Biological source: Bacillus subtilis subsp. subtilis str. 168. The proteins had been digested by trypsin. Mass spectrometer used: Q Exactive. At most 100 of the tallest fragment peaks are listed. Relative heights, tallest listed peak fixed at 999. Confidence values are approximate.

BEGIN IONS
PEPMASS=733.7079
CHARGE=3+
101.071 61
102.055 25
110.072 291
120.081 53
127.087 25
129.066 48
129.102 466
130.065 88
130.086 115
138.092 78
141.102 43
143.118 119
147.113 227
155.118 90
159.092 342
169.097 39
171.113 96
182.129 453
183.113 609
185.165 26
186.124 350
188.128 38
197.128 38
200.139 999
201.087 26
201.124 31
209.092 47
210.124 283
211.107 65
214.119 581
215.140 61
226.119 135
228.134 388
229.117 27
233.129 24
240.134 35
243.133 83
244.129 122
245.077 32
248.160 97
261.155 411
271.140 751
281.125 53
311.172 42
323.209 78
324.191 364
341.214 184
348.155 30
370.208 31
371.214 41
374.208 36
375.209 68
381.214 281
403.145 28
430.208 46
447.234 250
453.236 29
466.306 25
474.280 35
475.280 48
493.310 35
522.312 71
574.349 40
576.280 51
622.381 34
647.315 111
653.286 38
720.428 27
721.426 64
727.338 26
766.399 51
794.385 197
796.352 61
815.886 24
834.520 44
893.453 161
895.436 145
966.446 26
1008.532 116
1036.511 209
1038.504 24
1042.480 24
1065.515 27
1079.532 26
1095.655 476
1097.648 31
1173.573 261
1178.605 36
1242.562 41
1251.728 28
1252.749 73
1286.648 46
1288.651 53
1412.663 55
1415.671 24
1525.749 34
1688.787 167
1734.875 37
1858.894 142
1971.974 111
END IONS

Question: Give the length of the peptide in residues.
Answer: 19 residues.

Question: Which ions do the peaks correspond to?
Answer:
y1 +K: 147.113
y2 +N: 261.155
y3 +W: 447.234
y4 +E: 576.280
y5 +A: 647.315
y6 +F: 794.385
y7 +V: 893.453
y8 +E[+14.0157]: 1036.511
y9 +H: 1173.573
y10 +L: 1286.648
y14: 1688.787
y16 +GL: 1858.894
y17 +L: 1971.974
b2 +QV: 228.134
b3 +L: 341.214
y1-H2O: 129.102
y1-NH3: 130.086
y2-NH3: 244.129
y3-NH3: 430.208
b2-H2O: 210.124
b2-NH3: 211.107
b3-H2O: 323.209
b3-NH3: 324.191
b4-NH3: 381.214
b5-H2O: 493.310
b8-H2O: 766.399
b10-H2O: 1008.532
b12-H2O: 1288.651
b16-H2O: 1734.875
a1: 101.071
a2: 200.139
internal-LG-CO: 143.118
internal-LG: 171.113
internal-LS-H2O: 183.113
internal-AE: 201.087
internal-LS: 201.124
internal-EL-CO: 215.140
internal-EL: 243.133
internal-DE: 245.077
internal-HE[+14.0157]: 281.125
internal-FAE: 348.155
internal-SADE: 403.145
imm E: 102.055
imm H: 110.072
imm F: 120.081
imm W: 159.092

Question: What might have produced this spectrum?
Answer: QVLGLSADELHE[+14.0157]VFAEWNK
Confidence: 0.90

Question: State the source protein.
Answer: 6-phosphogluconate dehydrogenase, NADP(+)-dependent, decarboxylating (gndA, P80859), residues 205 to 223.